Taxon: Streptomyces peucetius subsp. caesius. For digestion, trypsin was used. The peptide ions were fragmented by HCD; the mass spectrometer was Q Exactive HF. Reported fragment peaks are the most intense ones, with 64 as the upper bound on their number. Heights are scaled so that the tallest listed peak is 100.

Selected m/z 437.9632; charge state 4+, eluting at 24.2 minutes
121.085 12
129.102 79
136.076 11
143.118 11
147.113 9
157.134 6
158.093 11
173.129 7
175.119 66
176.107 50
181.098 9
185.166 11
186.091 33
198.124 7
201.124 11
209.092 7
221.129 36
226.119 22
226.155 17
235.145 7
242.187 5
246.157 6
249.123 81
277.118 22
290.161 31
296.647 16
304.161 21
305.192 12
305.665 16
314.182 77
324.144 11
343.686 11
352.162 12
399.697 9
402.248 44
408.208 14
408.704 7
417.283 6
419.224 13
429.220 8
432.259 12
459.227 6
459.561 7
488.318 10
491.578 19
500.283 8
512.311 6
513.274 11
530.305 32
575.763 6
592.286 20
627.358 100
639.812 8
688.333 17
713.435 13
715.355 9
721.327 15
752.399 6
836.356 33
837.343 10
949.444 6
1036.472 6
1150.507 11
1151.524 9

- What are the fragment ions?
  a2: 249.123
y1: 175.119
y6: 836.356
b2: 277.118
y2: 304.161
y4: 592.286
y12+++: 491.578
y11++: 688.333
y4++: 296.647
y5: 721.327
y3: 432.259
y5-H2O++: 352.162
y9: 1150.507
y1-NH3: 158.093
y10++: 639.812
y11+++ M+1: 459.561
y11+++: 459.227
y9++: 575.763
y8: 1036.472
y7: 949.444

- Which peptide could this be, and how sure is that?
  FEPPKNSIDEC[Carbamidomethyl]KER
Estimated confidence: 99%